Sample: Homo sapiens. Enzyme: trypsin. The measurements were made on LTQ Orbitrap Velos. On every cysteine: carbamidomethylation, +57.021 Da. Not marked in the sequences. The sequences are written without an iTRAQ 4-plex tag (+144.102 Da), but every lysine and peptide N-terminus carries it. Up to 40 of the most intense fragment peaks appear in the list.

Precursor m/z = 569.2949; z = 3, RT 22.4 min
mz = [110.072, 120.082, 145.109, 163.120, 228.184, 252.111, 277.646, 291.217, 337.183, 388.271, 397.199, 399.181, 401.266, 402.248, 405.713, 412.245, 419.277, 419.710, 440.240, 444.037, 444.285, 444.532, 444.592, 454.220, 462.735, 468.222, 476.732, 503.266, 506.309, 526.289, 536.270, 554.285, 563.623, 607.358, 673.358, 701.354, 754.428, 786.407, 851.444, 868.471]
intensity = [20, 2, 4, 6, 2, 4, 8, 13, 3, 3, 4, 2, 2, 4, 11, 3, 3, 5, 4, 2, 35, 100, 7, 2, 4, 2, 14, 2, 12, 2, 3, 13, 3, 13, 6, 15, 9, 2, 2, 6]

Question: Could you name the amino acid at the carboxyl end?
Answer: Lysine, symbol K.

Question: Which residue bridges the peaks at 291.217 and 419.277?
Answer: A difference of 128.060 is observed; it matches glutamine (Q), residue mass 128.059.

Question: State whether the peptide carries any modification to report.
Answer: None to report.

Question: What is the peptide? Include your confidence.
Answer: {"GTHNFHNFTSQK": "99%"}

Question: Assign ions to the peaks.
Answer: 291.217 y1+, 419.277 y2+, 506.309 y3+, 607.358 y4+, 754.428 y5+, 868.471 y6+, 503.266 y7++, 440.240 b3+, 554.285 b4+, 277.646 b4++, 701.354 b5+, 419.710 b6++, 476.732 b7++, 401.266 y2-H2O+, 402.248 y2-NH3+, 851.444 y6-NH3+, 536.270 b4-H2O+, 468.222 b7-NH3++, 412.245 a3+, 526.289 a4+, 673.358 a5+, 563.623 prec-NH3+++, 252.111 internal HN, 399.181 internal HNF, 110.072 immonium H, 120.082 immonium F, 145.109 tag ion

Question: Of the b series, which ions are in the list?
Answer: b3, b4, b5, b6 and b7.

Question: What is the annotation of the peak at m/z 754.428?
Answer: Identity of m/z 754.428: y5+ - the last 5 residues (FTSQK), charge 1+.